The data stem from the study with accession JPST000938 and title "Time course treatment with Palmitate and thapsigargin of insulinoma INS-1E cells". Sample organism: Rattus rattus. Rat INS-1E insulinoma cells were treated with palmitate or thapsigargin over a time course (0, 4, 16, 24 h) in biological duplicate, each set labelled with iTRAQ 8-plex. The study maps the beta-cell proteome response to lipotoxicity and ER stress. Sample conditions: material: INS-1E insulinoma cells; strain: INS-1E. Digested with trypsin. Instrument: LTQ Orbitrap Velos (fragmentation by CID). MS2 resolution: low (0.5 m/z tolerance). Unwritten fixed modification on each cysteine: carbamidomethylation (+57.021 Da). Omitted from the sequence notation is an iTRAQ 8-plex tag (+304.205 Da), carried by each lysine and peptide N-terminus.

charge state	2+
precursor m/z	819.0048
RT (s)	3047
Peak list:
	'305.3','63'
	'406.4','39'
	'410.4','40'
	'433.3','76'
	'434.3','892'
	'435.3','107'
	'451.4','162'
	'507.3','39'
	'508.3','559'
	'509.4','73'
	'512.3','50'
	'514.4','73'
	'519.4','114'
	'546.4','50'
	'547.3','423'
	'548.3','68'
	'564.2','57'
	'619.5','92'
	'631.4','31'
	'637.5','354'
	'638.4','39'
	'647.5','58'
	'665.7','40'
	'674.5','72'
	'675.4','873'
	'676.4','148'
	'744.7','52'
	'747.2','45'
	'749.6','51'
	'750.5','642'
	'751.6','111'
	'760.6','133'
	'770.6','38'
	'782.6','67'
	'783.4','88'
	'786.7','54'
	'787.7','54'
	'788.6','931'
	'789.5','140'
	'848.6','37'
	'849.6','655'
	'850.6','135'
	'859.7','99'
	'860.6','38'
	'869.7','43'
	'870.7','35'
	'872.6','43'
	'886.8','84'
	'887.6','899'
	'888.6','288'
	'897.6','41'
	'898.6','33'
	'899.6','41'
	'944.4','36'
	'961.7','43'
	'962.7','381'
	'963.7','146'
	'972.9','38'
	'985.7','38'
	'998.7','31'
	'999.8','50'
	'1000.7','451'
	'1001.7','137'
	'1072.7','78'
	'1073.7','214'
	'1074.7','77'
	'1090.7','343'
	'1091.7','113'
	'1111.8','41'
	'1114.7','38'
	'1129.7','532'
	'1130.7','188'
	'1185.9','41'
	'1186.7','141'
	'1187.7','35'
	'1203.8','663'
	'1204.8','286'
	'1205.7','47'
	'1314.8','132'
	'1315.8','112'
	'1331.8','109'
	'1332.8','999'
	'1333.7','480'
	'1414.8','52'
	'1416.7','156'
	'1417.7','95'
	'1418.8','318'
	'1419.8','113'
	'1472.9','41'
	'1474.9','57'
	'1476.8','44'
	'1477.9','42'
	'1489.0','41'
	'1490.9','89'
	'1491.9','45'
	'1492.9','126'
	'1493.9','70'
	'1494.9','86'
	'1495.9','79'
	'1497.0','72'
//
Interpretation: EIQIVLEGK
Estimated probability: 0.99
Modifications: only the fixed ones
Share of listed intensity explained: 70%
Bond coverage: 8 of 8
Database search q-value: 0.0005
Precursor neutral mass: 1635.995 Da
Stretches of unproven order: none
Matched peaks: 406.4 (a(1)) | 433.3 (y(1)-18) | 434.3 (b(1)) | 435.3 (b(1) iso1) | 451.4 (y(1)) | 508.3 (y(2)) | 509.4 (y(2) iso1) | 519.4 (a(2)) | 547.3 (b(2)) | 548.3 (b(2) iso1) | 619.5 (y(3)-18) | 637.5 (y(3)) | 638.4 (y(3) iso1) | 647.5 (a(3)) | 675.4 (b(3)) | 676.4 (b(3) iso1) | 750.5 (y(4)) | 751.6 (y(4) iso1) | 770.6 (b(4)-18) | 788.6 (b(4)) | 789.5 (b(4) iso1) | 849.6 (y(5)) | 850.6 (y(5) iso1) | 859.7 (a(5)) | 869.7 (b(5)-18) | 887.6 (b(5)) | 888.6 (b(5) iso1) | 962.7 (y(6)) | 963.7 (y(6) iso1) | 1000.7 (b(6)) | 1001.7 (b(6) iso1) | 1072.7 (y(7)-18) | 1073.7 (y(7)-17) | 1074.7 (y(7)-17 iso1) | 1090.7 (y(7)) | 1091.7 (y(7) iso1) | 1111.8 (b(7)-18) | 1129.7 (b(7)) | 1130.7 (b(7) iso1) | 1185.9 (y(8)-18) | 1186.7 (b(8)) | 1187.7 (b(8) iso1) | 1203.8 (y(8)) | 1204.8 (y(8) iso1)